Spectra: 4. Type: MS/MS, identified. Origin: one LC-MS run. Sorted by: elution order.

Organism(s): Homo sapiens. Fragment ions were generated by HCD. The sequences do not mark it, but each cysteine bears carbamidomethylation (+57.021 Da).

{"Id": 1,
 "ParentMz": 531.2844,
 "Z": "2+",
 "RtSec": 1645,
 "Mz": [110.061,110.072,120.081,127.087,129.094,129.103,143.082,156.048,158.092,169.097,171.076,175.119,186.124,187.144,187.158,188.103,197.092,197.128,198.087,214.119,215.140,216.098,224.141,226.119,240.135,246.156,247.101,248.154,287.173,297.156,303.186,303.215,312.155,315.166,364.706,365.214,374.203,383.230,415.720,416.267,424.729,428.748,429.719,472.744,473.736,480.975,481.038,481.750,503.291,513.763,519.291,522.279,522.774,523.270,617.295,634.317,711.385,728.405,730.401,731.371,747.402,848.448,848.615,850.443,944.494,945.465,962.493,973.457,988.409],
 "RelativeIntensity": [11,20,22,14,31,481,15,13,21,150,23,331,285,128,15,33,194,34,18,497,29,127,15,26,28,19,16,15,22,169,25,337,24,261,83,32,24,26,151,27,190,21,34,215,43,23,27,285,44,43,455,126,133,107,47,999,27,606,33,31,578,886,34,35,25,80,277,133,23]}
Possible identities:
#1 VNTLDSEKR 99%
Labelled peaks: 175.119 y1, 303.215 y2, 519.291 y4, 634.317 y5, 747.402 y6, 374.203 y6^2+, 848.448 y7, 424.729 y7^2+, 962.493 y8, 481.750 y8^2+, 214.119 b2, 315.166 b3, 158.092 y1-17, 617.295 y5-17, 415.720 y7-18^2+, 945.465 y8-17, 472.744 y8-18^2+, 197.092 b2-17, 297.156 b3-18, 186.124 a2, 287.173 a3, 522.279 precursor-18^2+, 522.774 precursor-17^2+, 187.144 int(TL-28), 188.103 int(NT-28), 197.128 int(TL-18), 198.087 int(NT-18), 215.140 int(TL), 216.098 int(NT)

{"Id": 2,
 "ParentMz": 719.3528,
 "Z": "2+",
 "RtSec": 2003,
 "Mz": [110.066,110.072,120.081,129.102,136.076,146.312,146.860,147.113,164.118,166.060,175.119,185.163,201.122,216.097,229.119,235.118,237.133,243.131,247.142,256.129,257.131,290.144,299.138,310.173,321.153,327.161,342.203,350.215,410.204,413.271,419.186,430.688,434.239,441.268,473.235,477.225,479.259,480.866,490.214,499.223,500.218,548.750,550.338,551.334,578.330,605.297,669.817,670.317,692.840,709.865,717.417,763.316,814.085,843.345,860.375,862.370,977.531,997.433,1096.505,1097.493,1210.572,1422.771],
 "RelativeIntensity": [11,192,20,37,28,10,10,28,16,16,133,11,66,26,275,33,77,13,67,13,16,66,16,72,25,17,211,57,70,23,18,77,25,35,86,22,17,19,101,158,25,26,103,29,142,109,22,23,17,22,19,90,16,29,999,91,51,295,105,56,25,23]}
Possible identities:
#1 VEIVHPSQEEDR 99%
Labelled peaks: 175.119 y1, 290.144 y2, 419.186 y3, 763.316 y6, 860.375 y7, 430.688 y7^2+, 997.433 y8, 499.223 y8^2+, 1096.505 y9, 548.750 y9^2+, 605.297 y10^2+, 669.817 y11^2+, 229.119 b2, 342.203 b3, 441.268 b4, 578.330 b5, 843.345 y7-17, 490.214 y8-18^2+, 201.122 a2, 550.338 a5, 216.097 int(SQ), 235.118 int(HP), 237.133 int(VH), 479.259 int(EIVH), 110.072 imm(H), 670.317 y11^2+ isotope

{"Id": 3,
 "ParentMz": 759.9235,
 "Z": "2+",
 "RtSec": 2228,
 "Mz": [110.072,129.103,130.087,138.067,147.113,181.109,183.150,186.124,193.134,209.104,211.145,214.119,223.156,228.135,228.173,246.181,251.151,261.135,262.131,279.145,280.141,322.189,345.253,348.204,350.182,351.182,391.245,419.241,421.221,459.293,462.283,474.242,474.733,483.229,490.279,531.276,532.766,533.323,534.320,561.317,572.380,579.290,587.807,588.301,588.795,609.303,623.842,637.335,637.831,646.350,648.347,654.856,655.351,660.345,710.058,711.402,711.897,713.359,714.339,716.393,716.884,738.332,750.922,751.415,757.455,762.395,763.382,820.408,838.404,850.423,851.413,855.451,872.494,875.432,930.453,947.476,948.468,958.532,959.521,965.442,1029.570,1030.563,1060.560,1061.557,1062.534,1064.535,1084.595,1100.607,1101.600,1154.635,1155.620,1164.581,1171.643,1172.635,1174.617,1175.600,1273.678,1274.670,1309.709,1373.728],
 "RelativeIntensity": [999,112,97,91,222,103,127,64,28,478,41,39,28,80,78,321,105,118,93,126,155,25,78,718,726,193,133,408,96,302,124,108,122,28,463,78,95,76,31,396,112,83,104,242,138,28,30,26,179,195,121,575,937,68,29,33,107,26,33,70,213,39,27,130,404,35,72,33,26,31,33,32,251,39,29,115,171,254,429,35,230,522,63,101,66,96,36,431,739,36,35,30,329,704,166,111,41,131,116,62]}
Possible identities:
#1 PLHAAASNGQINVVK 99%
Labelled peaks: 147.113 y1, 246.181 y2, 345.253 y3, 459.293 y4, 572.380 y5, 757.455 y7, 958.532 y9, 1029.570 y10, 1100.607 y11, 1171.643 y12, 654.856 y13^2+, 711.402 y14^2+, 211.145 b2, 348.204 b3, 419.241 b4, 490.279 b5, 561.317 b6, 648.347 b7, 762.395 b8, 947.476 b10, 474.242 b10^2+, 1060.560 b11, 1174.617 b12, 587.807 b12^2+, 1273.678 b13, 637.335 b13^2+, 129.103 y1-18, 130.087 y1-17, 228.173 y2-18, 1154.635 y12-17, 646.350 y13-17^2+, 193.134 b2-18, 930.453 b10-17, 579.290 b12-17^2+, 183.150 a2, 391.245 a4, 462.283 a5, 533.323 a6, 750.922 precursor-18^2+, 751.415 precursor-17^2+, 181.109 int(HA-28), 186.124 int(NV-28), 209.104 int(HA), 214.119 int(NV), 223.156 int(LH-28), 228.135 int(IN), 251.151 int(LH), 280.141 int(HAA), 322.189 int(LHA), 351.182 int(HAAA), 110.072 imm(H)

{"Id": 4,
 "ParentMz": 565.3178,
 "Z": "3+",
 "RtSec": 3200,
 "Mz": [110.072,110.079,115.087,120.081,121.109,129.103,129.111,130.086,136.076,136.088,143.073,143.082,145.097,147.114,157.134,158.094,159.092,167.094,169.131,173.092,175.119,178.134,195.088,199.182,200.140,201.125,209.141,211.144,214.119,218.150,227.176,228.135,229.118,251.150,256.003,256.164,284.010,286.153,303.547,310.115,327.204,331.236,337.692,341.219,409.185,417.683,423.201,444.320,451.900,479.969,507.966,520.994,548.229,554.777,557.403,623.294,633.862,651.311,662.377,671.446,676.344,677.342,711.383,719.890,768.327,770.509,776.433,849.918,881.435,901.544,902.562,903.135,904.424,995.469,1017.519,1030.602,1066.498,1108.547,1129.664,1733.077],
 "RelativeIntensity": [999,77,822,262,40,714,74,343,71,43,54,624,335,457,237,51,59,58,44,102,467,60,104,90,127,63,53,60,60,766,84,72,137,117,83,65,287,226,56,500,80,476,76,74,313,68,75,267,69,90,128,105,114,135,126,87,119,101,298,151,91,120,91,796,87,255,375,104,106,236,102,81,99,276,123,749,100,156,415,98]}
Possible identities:
#1 AALN(deam)GHVEMVNLLLAK 99%
Labelled peaks: 147.114 y1, 218.150 y2, 331.236 y3, 444.320 y4, 557.403 y5, 671.446 y6, 770.509 y7, 901.544 y8, 1030.602 y9, 1129.664 y10, 633.862 y11^2+, 662.377 y12^2+, 719.890 y13^2+, 776.433 y14^2+, 143.082 b2, 256.164 b3, 129.103 y1-18, 130.086 y1-17, 200.140 y2-18, 201.125 y2-17, 711.383 y13-17^2+, 115.087 a2, 167.094 int(GH-28), 195.088 int(GH), 199.182 int(LL-28), 214.119 int(VN), 227.176 int(LL), 228.135 int(NL), 229.118 int(LN(deam)), 310.115 int(N(deam)GH), 327.204 int(VNL), 341.219 int(NLL), 409.185 int(N(deam)GHV), 423.201 int(LN(deam)GH), 110.072 imm(H)